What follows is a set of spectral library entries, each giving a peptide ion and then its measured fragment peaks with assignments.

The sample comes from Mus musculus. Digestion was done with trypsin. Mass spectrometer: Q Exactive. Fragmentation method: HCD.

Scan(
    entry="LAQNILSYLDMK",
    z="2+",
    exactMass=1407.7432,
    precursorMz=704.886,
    peak_list=[(120.081, 100), (869.444, 67, "y7"), (101.071, 57, "immonium Q"), (756.360, 51, "y6"), (838.445, 39), (136.076, 36, "immonium Y"), (185.129, 33, "b2"), (278.153, 33, "y2"), (638.325, 32), (129.102, 31, "y1-H2O"), (147.113, 31, "y1"), (157.134, 29, "a2"), (1096.573, 29, "y9"), (173.129, 27), (393.178, 25, "y3"), (201.124, 25), (175.119, 24), (982.515, 22), (427.230, 21, "b4"), (603.810, 19, "y10-H2O++"), (848.452, 19), (777.411, 18), (839.432, 18), (1097.559, 18), (243.109, 16), (951.510, 16), (313.187, 15, "b3"), (506.261, 15, "y4"), (183.113, 14), (130.086, 14, "y1-NH3"), (540.310, 14, "b5"), (228.134, 14), (339.167, 13), (551.291, 12), (751.414, 12), (229.118, 12), (207.113, 12), (110.072, 12), (495.291, 11), (200.103, 11), (102.055, 11), (199.181, 11), (314.145, 11, "internal-AQN"), (235.107, 11), (296.198, 10), (778.401, 10), (165.103, 10), (159.091, 10), (549.268, 10), (200.139, 9), (129.066, 9), (356.196, 9, "internal-QNI"), (181.062, 9), (240.097, 9), (215.139, 9), (187.144, 9), (185.164, 8), (669.328, 8, "y5"), (962.534, 8), (215.103, 8), (245.129, 8), (276.134, 8), (311.173, 8), (916.785, 7)]
)
Est. probability: 99%

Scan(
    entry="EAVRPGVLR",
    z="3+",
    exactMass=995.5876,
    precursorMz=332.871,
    peak_list=[(86.097, 100, "immonium L/I"), (72.081, 64, "immonium V"), (349.228, 36, "y6++"), (70.066, 34, "immonium P"), (147.113, 31), (136.076, 29), (398.762, 27, "y7++"), (310.177, 26), (155.082, 21, "internal-PG"), (129.103, 19), (84.081, 18), (541.347, 18, "y5"), (84.045, 18, "immonium E-H2O"), (175.119, 16, "y1"), (112.087, 15, "immonium R-NH3"), (197.129, 13), (130.087, 12), (288.204, 11, "y2"), (185.104, 11), (438.247, 11, "b4-H2O"), (271.177, 10, "y5++"), (102.055, 9, "a1"), (444.293, 9, "y4"), (120.081, 7), (254.150, 7, "internal-PGV"), (239.151, 7), (434.280, 6, "y8++"), (219.627, 6, "b4-H2O++"), (249.160, 6), (423.262, 6), (183.077, 6, "b2-H2O"), (215.139, 6), (143.118, 5), (115.087, 4), (148.061, 4), (180.102, 4), (244.166, 4), (201.124, 4), (592.321, 4, "b6-H2O"), (256.178, 3, "internal-VR"), (74.061, 3), (388.256, 3), (158.093, 3, "y1-NH3"), (387.273, 3, "y3"), (315.167, 3), (225.124, 3), (173.092, 3, "a2"), (340.715, 3, "y6-NH3++"), (410.253, 3, "internal-VRPG"), (282.144, 3, "b3-H2O"), (173.129, 2), (110.072, 2), (300.680, 2), (655.382, 2), (292.166, 2), (324.144, 2), (101.108, 2), (277.155, 2), (310.211, 2), (501.338, 2), (157.109, 2, "y1-H2O"), (88.040, 2), (329.641, 2), (92.166, 2)]
)
Est. probability: 99%

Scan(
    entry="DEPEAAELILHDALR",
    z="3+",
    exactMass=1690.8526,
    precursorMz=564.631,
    peak_list=[(120.081, 100), (288.203, 98, "y2"), (483.605, 86, "y13+++ isotope"), (674.388, 66), (483.266, 65, "y13+++"), (217.082, 64, "a2"), (227.103, 64), (787.468, 63), (611.332, 60, "y5"), (724.406, 55, "y6"), (175.120, 54, "y1"), (136.076, 42), (199.108, 41), (201.124, 40), (181.061, 40), (157.133, 40), (229.118, 39), (187.145, 36), (534.270, 34), (298.140, 33, "internal-PEA"), (218.150, 32), (1015.573, 28), (635.317, 28), (185.128, 27), (147.113, 27), (559.356, 26), (129.102, 26), (199.181, 25), (306.165, 25, "y5++"), (611.851, 25), (900.553, 24), (216.098, 24), (403.229, 24), (342.203, 24), (837.491, 23, "y7"), (359.239, 22, "y3"), (575.834, 21, "y10++"), (1079.616, 21, "y9"), (474.267, 19, "y4"), (1016.590, 19), (245.076, 18, "b2"), (333.177, 18), (739.332, 18), (950.565, 18, "y8"), (227.176, 18), (215.139, 17), (173.129, 16), (130.086, 16), (400.047, 16), (268.166, 16), (573.343, 16), (362.706, 16, "y6++"), (751.368, 16), (791.435, 15), (675.972, 14), (1591.075, 14), (185.079, 13), (369.177, 13, "internal-PEAA"), (675.869, 13, "y12++"), (423.217, 13), (457.834, 13), (749.348, 12), (474.535, 12), (516.189, 12)]
)
Est. probability: 99%

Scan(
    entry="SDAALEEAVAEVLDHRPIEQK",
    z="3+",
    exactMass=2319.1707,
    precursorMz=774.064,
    peak_list=[(274.104, 100, "b3"), (932.492, 69), (931.977, 63, "y16++"), (203.067, 60, "b2"), (989.521, 58), (988.531, 50, "y17++"), (867.466, 50, "y15++"), (907.525, 47, "y7"), (345.141, 46, "b4"), (1024.045, 43, "y18++"), (803.437, 35, "y14++ isotope"), (631.333, 32), (1161.544, 31), (1059.564, 29, "y19++"), (802.939, 29, "y14++"), (639.740, 28), (187.145, 28), (888.479, 25), (767.419, 24, "y13++"), (187.071, 23, "internal-DA"), (730.409, 22), (588.338, 21), (330.129, 19, "internal-EEA"), (1434.776, 19, "y12"), (215.139, 19), (175.071, 18, "a2"), (922.981, 17, "y16-H2O++"), (901.466, 16), (230.077, 16), (614.350, 16, "y5"), (868.455, 16), (979.527, 16, "y17-H2O++"), (327.126, 15, "b4-H2O"), (374.245, 15), (1682.336, 15), (1039.525, 14), (175.118, 14), (330.166, 13), (1923.861, 13), (694.498, 13), (300.156, 12, "internal-EAV"), (391.202, 12), (504.368, 12), (327.204, 12), (235.144, 12), (201.123, 12), (262.119, 12), (500.241, 12), (430.224, 11), (211.143, 11, "internal-PI"), (458.222, 11, "b5"), (233.165, 10), (339.167, 10), (452.216, 10), (283.144, 9), (243.137, 9), (256.092, 9, "b3-H2O"), (177.102, 9), (258.144, 8, "y2-NH3"), (201.087, 8, "internal-EA"), (267.156, 8), (178.721, 8), (203.082, 8), (183.114, 8)]
)
Est. probability: 99%